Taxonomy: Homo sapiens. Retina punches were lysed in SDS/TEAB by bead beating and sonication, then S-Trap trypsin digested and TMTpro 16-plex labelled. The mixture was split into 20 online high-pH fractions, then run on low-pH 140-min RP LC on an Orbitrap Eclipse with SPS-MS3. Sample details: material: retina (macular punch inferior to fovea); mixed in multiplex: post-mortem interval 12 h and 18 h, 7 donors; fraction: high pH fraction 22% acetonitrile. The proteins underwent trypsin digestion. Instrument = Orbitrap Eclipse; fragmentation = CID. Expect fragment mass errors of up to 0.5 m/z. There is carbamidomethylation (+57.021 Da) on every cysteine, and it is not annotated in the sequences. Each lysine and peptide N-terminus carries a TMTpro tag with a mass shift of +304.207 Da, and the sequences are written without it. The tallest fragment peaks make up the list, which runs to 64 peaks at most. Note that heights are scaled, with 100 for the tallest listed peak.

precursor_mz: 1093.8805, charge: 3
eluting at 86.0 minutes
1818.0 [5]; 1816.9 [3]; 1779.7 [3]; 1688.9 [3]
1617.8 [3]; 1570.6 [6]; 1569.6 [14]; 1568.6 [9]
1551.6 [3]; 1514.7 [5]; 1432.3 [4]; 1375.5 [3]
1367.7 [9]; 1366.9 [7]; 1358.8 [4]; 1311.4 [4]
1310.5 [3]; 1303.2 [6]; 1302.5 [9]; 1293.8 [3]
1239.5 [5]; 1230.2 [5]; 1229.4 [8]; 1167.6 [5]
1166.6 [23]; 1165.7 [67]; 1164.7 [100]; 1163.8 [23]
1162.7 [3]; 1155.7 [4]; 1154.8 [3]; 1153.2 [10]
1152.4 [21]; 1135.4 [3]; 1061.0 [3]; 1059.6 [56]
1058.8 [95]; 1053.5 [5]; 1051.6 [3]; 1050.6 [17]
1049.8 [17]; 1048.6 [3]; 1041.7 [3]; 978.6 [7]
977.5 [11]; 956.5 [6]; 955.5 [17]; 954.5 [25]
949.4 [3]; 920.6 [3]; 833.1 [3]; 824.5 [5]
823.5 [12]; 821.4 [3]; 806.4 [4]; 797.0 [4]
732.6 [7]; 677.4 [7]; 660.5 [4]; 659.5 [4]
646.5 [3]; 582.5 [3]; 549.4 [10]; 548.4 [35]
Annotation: 1164.7 b7; 1058.8 y17++; 1165.7 b7 13C; 548.4 y2; 954.5 b5; 1163.8 y19++; 1152.4 b18++; 1050.6 b16-H2O++; 955.5 b5 13C; 823.5 b4; 977.5 y6; 549.4 y2 13C; 1302.5 b21++; 677.4 y3; 978.6 y6 13C; 824.5 b4 13C; 1358.8 b9; 660.5 b3; 659.5 y3-H2O; 797.0 y12++; 806.4 y4; 1048.6 y7; 1162.7 y8; 646.5 y9++; 1816.9 b13; 920.6 y5
Peptide call: LLEYMPLPPEEAEN(+0.98)GENAGNEEPK [0.65]
Observed mass: 3278.620 Da